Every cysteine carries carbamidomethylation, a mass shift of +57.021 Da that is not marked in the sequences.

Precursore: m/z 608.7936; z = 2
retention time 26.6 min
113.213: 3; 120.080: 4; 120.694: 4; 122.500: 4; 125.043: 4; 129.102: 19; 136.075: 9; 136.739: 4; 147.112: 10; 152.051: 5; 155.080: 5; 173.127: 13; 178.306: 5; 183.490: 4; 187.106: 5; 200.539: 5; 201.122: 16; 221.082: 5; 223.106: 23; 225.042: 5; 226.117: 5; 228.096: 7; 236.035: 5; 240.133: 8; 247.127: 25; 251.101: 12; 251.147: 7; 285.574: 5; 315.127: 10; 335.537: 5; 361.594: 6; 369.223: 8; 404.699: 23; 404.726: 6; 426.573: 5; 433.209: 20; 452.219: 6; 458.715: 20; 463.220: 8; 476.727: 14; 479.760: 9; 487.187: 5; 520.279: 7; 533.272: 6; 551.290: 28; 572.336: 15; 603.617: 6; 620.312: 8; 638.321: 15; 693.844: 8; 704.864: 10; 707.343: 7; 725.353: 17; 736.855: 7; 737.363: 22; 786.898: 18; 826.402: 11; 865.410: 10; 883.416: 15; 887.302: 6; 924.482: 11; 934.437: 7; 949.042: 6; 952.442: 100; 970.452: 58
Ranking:
- HLSNVSSTGSID, probability 0.99
Formula: C49H81N15O21
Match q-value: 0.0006
Source protein: Microtubule-associated protein tau (MAPT, P10636)
Residues: 724-735
Observed mass: 1215.573 Da
Cleavage: one end was not made by the enzyme
Peak annotations: y2 = 247.127; b2 = 251.147; b4 = 452.219; b5 = 551.290; b6 = 638.321; b7 = 725.353; b8 = 826.402; b9 = 883.416; b10 = 970.452; b6-H2O = 620.312; b7-H2O = 707.343; b8-H2O++ = 404.699; b9-H2O = 865.410; b9-H2O++ = 433.209; b10-H2O = 952.442; b10-H2O++ = 476.727; b11-H2O++ = 533.272; internal LS-CO = 173.127; internal VS = 187.106; internal LS = 201.122

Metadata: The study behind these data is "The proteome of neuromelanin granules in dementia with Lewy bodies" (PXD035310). The sample under study is from Homo sapiens. Protease for the digest: trypsin. Fragmentation was carried out by HCD, with Orbitrap Fusion Lumos as the instrument.